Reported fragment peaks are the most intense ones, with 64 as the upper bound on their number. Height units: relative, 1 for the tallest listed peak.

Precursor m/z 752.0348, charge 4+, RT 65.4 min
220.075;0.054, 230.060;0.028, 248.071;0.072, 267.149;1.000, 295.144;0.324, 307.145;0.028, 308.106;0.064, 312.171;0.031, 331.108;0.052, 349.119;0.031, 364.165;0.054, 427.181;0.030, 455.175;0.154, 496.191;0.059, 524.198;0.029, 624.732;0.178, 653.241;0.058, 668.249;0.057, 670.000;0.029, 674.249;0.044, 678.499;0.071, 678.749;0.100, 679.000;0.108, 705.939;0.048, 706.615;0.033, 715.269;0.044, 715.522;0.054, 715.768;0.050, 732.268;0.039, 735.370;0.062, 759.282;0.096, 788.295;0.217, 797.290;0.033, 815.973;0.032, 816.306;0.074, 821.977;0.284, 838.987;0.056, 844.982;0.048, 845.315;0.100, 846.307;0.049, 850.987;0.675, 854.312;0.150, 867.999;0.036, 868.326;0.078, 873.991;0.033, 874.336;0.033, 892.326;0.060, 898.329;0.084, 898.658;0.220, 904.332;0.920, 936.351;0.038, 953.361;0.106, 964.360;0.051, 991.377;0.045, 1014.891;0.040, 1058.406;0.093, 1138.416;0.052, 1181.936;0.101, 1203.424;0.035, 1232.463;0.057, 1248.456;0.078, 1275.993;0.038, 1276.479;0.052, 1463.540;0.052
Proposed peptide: FFC[+57.0215]STSC[+57.0215]STGH[+57.0215]ANNEPC[+57.0215]HGEGSC[+57.0215]GC[+57.0215]K 55% / FFC[+57.0215]STSC[+57.0215]STGHANNE[+57.0215]PC[+57.0215]HGEGSC[+57.0215]GC[+57.0215]K 10%
Precursor neutral mass: 3004.110 Da
What each peak is for the first candidate:
* 220.08 = int(C[+57.0215]S-CO)
* 230.06 = int(C[+57.0215]S-H2O)
* 248.07 = int(C[+57.0215]S)
* 267.15 = a2
* 295.14 = b2
* 307.15 = y2
* 308.11 = int(FC[+57.0215])
* 331.11 = int(C[+57.0215]ST-H2O)
* 349.12 = int(C[+57.0215]ST)
* 364.17 = y3
* 427.18 = a3
* 455.18 = b3
* 496.19 = y9++
* 524.20 = y4
* 624.73 = y11++
* 668.25 = y6
* 678.50 = y24++++
* 678.75 = y24++++ 13C
* 679.00 = y24++++ 13C2
* 705.94 = y19+++
* 715.27 = y25++++
* 715.52 = y25++++ 13C
* 715.77 = y25++++ 13C2
* 759.28 = y20+++
* 788.30 = y21+++
* 797.29 = y7
* 821.98 = y22+++
* 850.99 = y23+++
* 854.31 = y8
* 904.33 = y24+++
* 953.36 = y25+++
* 964.36 = y17++
* 991.38 = y9
* 1014.89 = y18++
* 1058.41 = y19++
* 1138.42 = y20++
* 1181.94 = y21++
* 1232.46 = y22++
* 1248.46 = y11

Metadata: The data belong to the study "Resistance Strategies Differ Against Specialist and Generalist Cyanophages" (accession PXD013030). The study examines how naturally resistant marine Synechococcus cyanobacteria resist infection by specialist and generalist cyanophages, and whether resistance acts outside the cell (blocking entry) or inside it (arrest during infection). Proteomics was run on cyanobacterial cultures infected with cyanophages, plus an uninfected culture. Experimental condition: organism: Synechococcus; treatment: cyanophage infection. Digestion of the proteins employed trypsin. Acquisition: HCD on Q Exactive.